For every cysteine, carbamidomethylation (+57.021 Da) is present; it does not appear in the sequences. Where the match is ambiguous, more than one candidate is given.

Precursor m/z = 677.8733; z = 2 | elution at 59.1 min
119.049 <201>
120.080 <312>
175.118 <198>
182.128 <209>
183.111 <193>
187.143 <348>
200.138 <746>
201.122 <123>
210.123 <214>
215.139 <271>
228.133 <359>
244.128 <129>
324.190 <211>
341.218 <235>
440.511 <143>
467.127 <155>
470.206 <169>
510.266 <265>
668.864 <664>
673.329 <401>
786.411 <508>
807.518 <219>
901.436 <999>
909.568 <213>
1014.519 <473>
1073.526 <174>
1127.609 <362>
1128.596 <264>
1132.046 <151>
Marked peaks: 175.118 y1 +R; 510.266 y4 +TSF; 673.329 y5 +Y; 786.411 y6 +I; 901.436 y7 +D; 1014.519 y8 +L; 1127.609 y9 +L; 228.133 b2 +QV; 341.218 b3 +L; 210.123 b2-18; 324.190 b3-17; 200.138 a2; 668.864 p-18^2; 120.080 immonium F
Putative peptide: QVLLDIYTSFR (confidence 0.99)
Formula: C63H99N15O18 | Intensity explained: 67% | Cleavages seen: 7 of 10 | Protein: Transcriptional regulator, XRE family protein (MSMEG_0918, A0QQY3) | Protein positions: 107-117 | Organism: Mycolicibacterium smegmatis | Order not fixed by the main ion series: Q1-V2, T8-F10

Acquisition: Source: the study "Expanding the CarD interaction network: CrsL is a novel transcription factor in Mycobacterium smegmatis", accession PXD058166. Sampled organism(s): Mycolicibacterium smegmatis. Sample conditions: material: cells; genotype: ApeB-FLAG; treatment: anhydrotetracycline induction; dose: 10 ng/mL anhydrotetracycline; time: stationary phase (24 h); medium: Middlebrook 7H9 with 0.2% glycerol and 0.05% Tween 80; extract: anti-FLAG immunoprecipitation eluate. Enzymatic digestion was performed using trypsin. Mass spectrometer Orbitrap Fusion Lumos, fragmentation HCD.